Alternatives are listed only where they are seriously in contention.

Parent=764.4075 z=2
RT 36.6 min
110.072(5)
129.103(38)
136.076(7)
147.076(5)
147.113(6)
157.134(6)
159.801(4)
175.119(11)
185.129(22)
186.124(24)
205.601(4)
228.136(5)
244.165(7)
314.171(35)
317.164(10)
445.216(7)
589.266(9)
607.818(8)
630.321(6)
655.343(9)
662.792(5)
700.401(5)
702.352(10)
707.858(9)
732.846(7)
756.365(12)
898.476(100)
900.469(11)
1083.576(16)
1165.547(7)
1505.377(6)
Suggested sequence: IAEMGKPVLGENNR 99%
Mods: none
Theoretical neutral mass: 1526.7875 Da
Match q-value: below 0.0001
Measured neutral mass: 1526.800 Da
Order not fixed by the main ion series: G5-K6, P7-V8, G10-N13
What each peak is:
110.072(5) "unassigned"
129.103(38) "unassigned"
136.076(7) "unassigned"
147.076(5) "unassigned"
147.113(6) "unassigned"
157.134(6) "a2+"
159.801(4) "unassigned"
175.119(11) "y1+"
185.129(22) "b2+"
186.124(24) "internal-GK"
205.601(4) "unassigned"
228.136(5) "unassigned"
244.165(7) "unassigned"
314.171(35) "b3+"
317.164(10) "internal-MGK"
445.216(7) "b4+"
589.266(9) "y5+"
607.818(8) "y11++"
630.321(6) "b6+"
655.343(9) "unassigned"
662.792(5) "unassigned"
700.401(5) "unassigned"
702.352(10) "y6+"
707.858(9) "y13++"
732.846(7) "unassigned"
756.365(12) "unassigned"
898.476(100) "y8+"
900.469(11) "unassigned"
1083.576(16) "y10+"
1165.547(7) "unassigned"
1505.377(6) "unassigned"

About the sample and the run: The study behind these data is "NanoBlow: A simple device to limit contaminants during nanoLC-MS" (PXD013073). Sample origin: Mus musculus. Cleavage enzyme: trypsin. MS instrument: Q Exactive | fragmentation: HCD.